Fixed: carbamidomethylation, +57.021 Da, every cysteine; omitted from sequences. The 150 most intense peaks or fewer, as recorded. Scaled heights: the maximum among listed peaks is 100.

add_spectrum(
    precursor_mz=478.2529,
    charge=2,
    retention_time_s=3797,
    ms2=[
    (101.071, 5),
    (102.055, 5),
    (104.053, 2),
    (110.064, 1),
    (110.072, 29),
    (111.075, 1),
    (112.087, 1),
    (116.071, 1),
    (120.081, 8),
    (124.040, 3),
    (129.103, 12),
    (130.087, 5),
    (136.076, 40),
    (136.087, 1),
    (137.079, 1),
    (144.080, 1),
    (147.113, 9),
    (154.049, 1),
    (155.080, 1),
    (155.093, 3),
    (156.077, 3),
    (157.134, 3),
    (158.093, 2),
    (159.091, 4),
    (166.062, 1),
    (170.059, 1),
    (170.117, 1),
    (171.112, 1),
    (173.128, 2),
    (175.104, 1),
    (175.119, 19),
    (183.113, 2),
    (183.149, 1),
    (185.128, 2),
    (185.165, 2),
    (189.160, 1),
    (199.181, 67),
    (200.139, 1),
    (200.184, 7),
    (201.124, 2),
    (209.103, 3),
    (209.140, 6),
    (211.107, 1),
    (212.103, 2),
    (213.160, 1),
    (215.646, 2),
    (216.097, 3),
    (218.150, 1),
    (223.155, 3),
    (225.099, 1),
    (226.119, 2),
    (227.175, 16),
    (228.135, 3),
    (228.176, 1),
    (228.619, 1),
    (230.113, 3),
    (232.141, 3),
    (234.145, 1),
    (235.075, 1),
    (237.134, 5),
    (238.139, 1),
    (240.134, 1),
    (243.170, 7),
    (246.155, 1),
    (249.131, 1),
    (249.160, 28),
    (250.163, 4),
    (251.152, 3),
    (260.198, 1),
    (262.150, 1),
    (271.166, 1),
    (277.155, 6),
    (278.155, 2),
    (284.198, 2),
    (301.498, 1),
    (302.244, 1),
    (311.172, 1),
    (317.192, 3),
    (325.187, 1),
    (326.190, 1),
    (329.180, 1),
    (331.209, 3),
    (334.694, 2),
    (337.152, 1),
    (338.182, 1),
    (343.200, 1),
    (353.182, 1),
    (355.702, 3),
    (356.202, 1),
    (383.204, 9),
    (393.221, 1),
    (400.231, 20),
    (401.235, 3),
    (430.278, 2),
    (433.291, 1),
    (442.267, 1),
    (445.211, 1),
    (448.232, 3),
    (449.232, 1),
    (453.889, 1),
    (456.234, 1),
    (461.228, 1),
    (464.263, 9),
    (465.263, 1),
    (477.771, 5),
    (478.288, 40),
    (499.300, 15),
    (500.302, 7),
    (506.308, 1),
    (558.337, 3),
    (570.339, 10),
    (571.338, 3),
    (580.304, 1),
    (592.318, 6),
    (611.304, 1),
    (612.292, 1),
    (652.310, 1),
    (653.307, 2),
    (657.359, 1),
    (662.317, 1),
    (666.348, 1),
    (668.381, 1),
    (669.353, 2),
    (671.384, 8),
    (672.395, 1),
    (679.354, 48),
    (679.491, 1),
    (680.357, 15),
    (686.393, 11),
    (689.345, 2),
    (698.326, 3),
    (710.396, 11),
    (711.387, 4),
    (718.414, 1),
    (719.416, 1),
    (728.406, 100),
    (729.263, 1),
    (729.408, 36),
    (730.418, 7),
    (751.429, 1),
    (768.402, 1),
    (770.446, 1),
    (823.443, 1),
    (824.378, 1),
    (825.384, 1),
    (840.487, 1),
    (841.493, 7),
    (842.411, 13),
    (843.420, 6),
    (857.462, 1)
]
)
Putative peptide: LYSQFAAR (prob. 0.99)
Elemental formula: C44H66N12O12
Theoretical neutral mass: 954.4923 Da
Share of listed intensity explained: 26%
Cleavages seen: 7 of 7
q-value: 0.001
Protein match: SKI2 subunit of superkiller complex (SKIV2L, A0A8V0ZZI7)
Fragment assignments: 679.354: y6, 136.076: immonium Y, 249.160: a2, 175.119: y1, 680.357: y6 isotope, 842.411: y7, 464.263: y4, 120.081: immonium F, 843.420: y7 isotope, 277.155: b2, 592.318: y5, 101.071: immonium Q, 250.163: a2 isotope, 317.192: y3, 158.093: y1-NH3, 278.155: b2 isotope, 465.263: y4 isotope, 137.079: immonium Y isotope, 112.087: immonium R-NH3, 246.155: y2

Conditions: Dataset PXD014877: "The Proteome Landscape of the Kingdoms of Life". The peptides result from digestion with trypsin. The spectra come from Q Exactive, and fragmentation was by HCD.